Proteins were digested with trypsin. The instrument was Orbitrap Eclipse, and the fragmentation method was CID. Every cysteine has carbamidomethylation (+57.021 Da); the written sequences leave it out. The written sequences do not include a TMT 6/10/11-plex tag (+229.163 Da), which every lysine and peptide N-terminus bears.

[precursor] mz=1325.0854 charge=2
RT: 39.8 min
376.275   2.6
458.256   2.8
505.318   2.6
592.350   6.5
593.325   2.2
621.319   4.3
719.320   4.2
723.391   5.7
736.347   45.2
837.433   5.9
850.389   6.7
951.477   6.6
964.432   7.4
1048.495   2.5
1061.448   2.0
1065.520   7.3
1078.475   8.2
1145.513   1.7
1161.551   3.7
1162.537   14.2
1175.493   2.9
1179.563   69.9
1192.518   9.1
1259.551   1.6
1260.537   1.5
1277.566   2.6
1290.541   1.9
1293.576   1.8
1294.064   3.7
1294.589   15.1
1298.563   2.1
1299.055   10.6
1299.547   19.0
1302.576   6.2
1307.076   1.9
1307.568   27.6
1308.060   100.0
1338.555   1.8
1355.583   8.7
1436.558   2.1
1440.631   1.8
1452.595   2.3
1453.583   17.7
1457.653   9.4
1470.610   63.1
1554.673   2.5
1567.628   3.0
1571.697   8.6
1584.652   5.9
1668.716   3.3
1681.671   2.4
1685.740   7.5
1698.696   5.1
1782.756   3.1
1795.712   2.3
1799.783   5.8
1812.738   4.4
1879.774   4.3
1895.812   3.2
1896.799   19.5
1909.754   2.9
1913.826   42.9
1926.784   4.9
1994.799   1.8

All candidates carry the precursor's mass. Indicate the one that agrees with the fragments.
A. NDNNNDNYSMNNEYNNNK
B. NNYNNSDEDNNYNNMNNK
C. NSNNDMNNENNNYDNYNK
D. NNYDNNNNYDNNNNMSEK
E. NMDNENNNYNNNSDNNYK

D, which is NNYDNNNNYDNNNNMSEK. For the b and y ions, the match counts are 1 for A, 3 for B, 1 for C, 27 for D and 5 for E.

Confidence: 0.99
Assigned peaks: 376.28 is y1, 458.26 is b2, 505.32 is y2, 592.35 is y3, 593.33 is a3, 621.32 is b3, 719.32 is b4-NH3, 723.39 is y4, 736.35 is b4, 837.43 is y5, 850.39 is b5, 951.48 is y6, 964.43 is b6, 1048.50 is y7-NH3, 1061.45 is b7-NH3, 1065.52 is y7, 1078.48 is b7, 1161.55 is y8-H2O, 1162.54 is y8-NH3, 1175.49 is b8-NH3, 1179.56 is y8, 1192.52 is b8, 1277.57 is y9-NH3, 1294.59 is y9, 1338.56 is b9-NH3, 1355.58 is b9, 1440.63 is y10-NH3, 1452.60 is b10-H2O, 1453.58 is b10-NH3, 1457.65 is y10, 1470.61 is b10, 1554.67 is y11-NH3, 1567.63 is b11-NH3, 1571.70 is y11, 1584.65 is b11, 1668.72 is y12-NH3, 1681.67 is b12-NH3, 1685.74 is y12, 1698.70 is b12, 1782.76 is y13-NH3, 1795.71 is b13-NH3, 1799.78 is y13, 1812.74 is b13, 1895.81 is y14-H2O, 1896.80 is y14-NH3, 1909.75 is b14-NH3, 1913.83 is y14, 1926.78 is b14